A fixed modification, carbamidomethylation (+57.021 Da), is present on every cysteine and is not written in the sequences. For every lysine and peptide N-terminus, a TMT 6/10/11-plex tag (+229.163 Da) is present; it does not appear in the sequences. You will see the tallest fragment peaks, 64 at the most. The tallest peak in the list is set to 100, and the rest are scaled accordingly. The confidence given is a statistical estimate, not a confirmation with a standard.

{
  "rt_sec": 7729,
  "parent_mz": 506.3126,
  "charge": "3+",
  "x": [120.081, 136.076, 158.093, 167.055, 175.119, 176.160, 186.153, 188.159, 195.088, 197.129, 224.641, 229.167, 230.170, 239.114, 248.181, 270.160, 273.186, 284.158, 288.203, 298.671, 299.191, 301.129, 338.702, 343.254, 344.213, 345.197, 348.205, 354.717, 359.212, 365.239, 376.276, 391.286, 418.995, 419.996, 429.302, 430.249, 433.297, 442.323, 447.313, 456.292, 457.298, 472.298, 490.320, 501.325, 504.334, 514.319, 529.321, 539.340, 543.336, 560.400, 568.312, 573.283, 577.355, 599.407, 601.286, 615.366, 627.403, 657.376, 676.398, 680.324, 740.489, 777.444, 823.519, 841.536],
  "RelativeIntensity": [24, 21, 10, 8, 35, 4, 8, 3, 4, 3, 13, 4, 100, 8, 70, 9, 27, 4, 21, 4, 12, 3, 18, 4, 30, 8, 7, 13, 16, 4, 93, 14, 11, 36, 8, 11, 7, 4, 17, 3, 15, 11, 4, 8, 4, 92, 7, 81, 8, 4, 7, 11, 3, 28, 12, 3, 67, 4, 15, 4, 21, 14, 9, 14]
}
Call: NIGIITHYK (prob. 0.99)
Modifications: only the fixed ones; Molecular formula: C65[13C]8H119N15[15N]2O17; Mass error: -1.3 ppm; Source protein: Probable helicase senataxin (SETX, Q7Z333); Neutral mass: 1515.916 Da
Peak assignments:
376.28  y1
539.34  y2
676.40  y3
338.70  y3²⁺
777.44  y4
344.21  b1
457.30  b2
514.32  b3
627.40  b4
740.49  b5
841.54  b6
823.52  b6-H2O
429.30  a2
599.41  a4
239.11  internal-TH
301.13  internal-HY
136.08  imm(Y)
230.17  tag ion

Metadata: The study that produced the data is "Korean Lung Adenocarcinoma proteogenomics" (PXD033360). The analysed material came from Homo sapiens. Sample details: material: lung tissue; clinical group: never-smoker lung adenocarcinoma without EGFR or ALK alteration; extract: tryptic peptides, high-pH reversed-phase fraction, global proteome; fraction: 22. For digestion, trypsin was used. The mass spectrometer used was Q Exactive, with HCD as the fragmentation method.